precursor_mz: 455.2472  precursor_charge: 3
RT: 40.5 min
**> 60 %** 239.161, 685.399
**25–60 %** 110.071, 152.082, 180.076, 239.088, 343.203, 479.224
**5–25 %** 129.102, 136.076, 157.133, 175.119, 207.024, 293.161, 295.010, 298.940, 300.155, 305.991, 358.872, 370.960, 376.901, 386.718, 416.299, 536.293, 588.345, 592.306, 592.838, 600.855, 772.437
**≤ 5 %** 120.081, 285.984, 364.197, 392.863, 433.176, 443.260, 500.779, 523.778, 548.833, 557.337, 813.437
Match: [+42.0106]-HIADLSPGDKLR, 99%
Modified residues: acetylation on the N-terminus | Chemical formula: C59H98N18O19 | Precursor error: -4.2 ppm | Matched intensity: 55% | Bond coverage: 9 of 11 | Protein: NCK-interacting protein with SH3 domain (NCKIPSD, Q9NZQ3) | Protein positions: 646-657 | Observed mass: 1362.720 Da
Peak labels: 110.071 [immonium H]; 152.082 [a1]; 175.119 [y1]; 180.076 [b1]; 293.161 [b2]; 300.155 [internal-IAD]; 343.203 [y6 2+]; 364.197 [b3]; 386.718 [y7 2+]; 416.299 [y3]; 443.260 [y8 2+]; 479.224 [b4]; 500.779 [y9 2+]; 536.293 [y10 2+]; 588.345 [y5]; 592.306 [b5]; 592.838 [y11 2+]; 685.399 [y6]; 772.437 [y7]

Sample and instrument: Sample species: Homo sapiens. Peptides were generated by digestion with trypsin. Fragmentation technique: HCD.